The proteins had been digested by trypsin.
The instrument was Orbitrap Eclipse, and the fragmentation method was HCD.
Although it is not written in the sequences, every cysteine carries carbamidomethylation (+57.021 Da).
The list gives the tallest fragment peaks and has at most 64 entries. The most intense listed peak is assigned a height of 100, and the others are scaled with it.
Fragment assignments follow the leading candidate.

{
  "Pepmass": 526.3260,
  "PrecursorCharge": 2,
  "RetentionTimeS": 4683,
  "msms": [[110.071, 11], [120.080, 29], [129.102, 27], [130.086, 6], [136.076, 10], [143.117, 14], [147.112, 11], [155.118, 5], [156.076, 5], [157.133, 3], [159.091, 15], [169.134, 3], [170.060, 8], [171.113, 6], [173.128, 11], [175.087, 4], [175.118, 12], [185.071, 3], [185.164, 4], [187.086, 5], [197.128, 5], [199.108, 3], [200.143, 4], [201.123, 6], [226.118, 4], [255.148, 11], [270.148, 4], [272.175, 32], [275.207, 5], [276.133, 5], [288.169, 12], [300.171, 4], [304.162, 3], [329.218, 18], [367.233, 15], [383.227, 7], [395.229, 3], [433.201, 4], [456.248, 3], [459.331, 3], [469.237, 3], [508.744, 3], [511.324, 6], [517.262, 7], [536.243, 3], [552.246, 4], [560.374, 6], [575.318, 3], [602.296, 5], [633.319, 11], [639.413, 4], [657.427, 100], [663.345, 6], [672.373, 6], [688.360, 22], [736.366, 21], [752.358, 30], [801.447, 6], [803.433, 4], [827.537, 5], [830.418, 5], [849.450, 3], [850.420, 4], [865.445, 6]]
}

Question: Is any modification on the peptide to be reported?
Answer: Yes, record cyclisation to pyroglutamate on the N-terminus.

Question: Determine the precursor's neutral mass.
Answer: Neutral mass = 2 × (m/z − 1.00728) = 1050.637 Da.

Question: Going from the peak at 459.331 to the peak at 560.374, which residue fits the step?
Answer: The gap comes to 101.043. The residue that fits is threonine (T), residue mass 101.048.

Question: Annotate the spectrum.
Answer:
147.112  y1
275.207  y2
459.331  y4
560.374  y5
657.427  y6
329.218  y6++
827.537  y8
395.229  b4
129.102  y1-H2O
130.086  y1-NH3
272.175  y5-NH3++
639.413  y6-H2O
575.318  b6-H2O
197.128  a2
367.233  a4
383.227  int. LPTA
511.324  int. PTALK

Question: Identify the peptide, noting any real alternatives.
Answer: (-17.03)-QLGLPTALKK
Conf.: 0.99
Other contenders: n/a

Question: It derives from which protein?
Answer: Ribosome assembly factor mrt4 (Mrto4, A0A8C2QDM1), residues 156 to 165; it is shared, with other genes numbering 5.

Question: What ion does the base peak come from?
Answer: You are looking at y6 at m/z 657.427, which corresponds to the last 6 residues (PTALKK), charge 1+.